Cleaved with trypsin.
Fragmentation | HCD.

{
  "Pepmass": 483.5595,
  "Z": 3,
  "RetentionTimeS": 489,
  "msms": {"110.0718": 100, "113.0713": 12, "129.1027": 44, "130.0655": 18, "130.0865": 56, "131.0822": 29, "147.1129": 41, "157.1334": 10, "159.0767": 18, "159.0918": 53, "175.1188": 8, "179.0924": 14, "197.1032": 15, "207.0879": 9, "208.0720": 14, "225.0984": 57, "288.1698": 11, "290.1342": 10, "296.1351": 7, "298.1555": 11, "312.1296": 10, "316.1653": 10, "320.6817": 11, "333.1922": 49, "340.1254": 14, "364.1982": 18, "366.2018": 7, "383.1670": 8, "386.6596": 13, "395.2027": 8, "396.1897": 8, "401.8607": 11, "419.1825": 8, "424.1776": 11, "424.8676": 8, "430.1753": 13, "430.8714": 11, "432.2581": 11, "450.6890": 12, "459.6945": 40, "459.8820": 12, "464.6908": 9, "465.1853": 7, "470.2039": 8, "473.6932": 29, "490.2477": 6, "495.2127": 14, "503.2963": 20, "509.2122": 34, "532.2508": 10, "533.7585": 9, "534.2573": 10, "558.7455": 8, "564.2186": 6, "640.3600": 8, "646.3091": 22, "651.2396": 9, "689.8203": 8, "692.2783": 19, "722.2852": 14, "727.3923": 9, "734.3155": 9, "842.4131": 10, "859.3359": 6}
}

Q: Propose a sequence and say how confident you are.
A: ASSHSHDSHAVWK (99%)

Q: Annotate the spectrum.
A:
* 147.1129 = y1
* 333.1922 = y2
* 432.2581 = y3
* 503.2963 = y4
* 640.3600 = y5
* 320.6817 = y5²⁺
* 727.3923 = y6
* 364.1982 = y6²⁺
* 842.4131 = y7
* 490.2477 = y8²⁺
* 533.7585 = y9²⁺
* 401.8607 = y10³⁺
* 430.8714 = y11³⁺
* 459.8820 = y12³⁺
* 159.0767 = b2
* 383.1670 = b4
* 470.2039 = b5
* 722.2852 = b7
* 473.6932 = b9²⁺
* 509.2122 = b10²⁺
* 558.7455 = b11²⁺
* 129.1027 = y1-H2O
* 130.0865 = y1-NH3
* 316.1653 = y2-NH3
* 464.6908 = b9-H2O²⁺
* 131.0822 = a2
* 197.1032 = int. SH-CO
* 207.0879 = int. SH-H2O
* 225.0984 = int. SH
* 296.1351 = int. SHA
* 312.1296 = int. SSH
* 340.1254 = int. SHD
* 395.2027 = int. SHAV
* 110.0718 = Imm-H
* 159.0918 = Imm-W
* 534.2573 = y9²⁺ iso1